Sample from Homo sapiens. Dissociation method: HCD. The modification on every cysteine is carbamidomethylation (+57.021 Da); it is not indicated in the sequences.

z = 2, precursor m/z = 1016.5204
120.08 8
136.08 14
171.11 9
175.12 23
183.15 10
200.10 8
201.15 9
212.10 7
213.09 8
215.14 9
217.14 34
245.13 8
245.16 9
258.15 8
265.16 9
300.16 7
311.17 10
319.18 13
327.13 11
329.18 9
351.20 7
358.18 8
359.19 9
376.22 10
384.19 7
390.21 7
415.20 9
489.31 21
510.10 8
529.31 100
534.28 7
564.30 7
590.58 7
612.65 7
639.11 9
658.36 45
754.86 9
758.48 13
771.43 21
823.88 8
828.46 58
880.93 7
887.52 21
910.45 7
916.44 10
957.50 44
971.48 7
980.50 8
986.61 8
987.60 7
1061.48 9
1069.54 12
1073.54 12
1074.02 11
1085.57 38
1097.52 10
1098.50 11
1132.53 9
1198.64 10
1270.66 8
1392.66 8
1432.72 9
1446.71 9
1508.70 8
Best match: QTPLYCALQEGIEPLSGR
P(correct): 98%
Molecular formula: C88H142N24O29S
Calculated mass: 2031.0095 Da
Error: +8.2 ppm
Intensity explained: 44%
Bond coverage: 8 of 17
Source protein: Dehydrogenase/reductase SDR family member 13 (DHRS13, Q6UX07)
Location: 263-280
Measured neutral mass: 2031.026 Da
Peak annotations: y1 at 175.12 | y3 at 319.18 | y5 at 529.31 | y6 at 658.36 | y8 at 828.46 | y9 at 957.50 | y10 at 1085.57 | y11 at 1198.64 | y10-H2O^2 at 534.28 | b2-H2O at 212.10 | b2-NH3 at 213.09 | internal GI at 171.11 | internal LSG at 258.15 | internal EGI at 300.16 | immonium Y at 136.08